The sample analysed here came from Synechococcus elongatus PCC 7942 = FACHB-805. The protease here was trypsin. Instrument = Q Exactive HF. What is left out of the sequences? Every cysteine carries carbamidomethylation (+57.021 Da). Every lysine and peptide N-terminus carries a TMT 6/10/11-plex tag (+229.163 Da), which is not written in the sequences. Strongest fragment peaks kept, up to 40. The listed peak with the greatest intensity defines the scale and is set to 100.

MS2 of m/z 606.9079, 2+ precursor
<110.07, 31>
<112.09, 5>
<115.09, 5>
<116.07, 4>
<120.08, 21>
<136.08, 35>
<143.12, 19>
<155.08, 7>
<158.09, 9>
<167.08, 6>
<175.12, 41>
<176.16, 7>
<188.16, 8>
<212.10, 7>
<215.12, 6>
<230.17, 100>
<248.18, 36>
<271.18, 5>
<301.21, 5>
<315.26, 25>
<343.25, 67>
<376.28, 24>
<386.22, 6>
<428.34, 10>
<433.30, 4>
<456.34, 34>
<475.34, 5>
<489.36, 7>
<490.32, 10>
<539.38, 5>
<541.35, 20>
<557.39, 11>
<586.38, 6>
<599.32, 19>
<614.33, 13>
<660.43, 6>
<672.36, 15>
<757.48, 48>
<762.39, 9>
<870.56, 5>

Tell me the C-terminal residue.
That is lysine (K).

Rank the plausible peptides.
LIPGLGGK 0.99

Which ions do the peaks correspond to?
{"cleaved tag": 230.17, "a1": 315.26, "b1": 343.25, "y1": 376.28, "a2": 428.34, "y2": 433.30, "b2": 456.34, "y3": 490.32, "y4-NH3": 586.38, "y5": 660.43, "y6": 757.48, "y7": 870.56}

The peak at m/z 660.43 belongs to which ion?
The signal at m/z 660.43 is annotated y5: the last 5 residues (GLGGK), charge 1+.

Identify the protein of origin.
Signal recognition particle protein (ffh, Q55311), residues 351 to 358 (not unique: other genes encoding it, 1).

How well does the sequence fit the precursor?
Error +0.4 ppm vs. calculated m/z 606.9076.

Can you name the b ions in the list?
b1 and b2.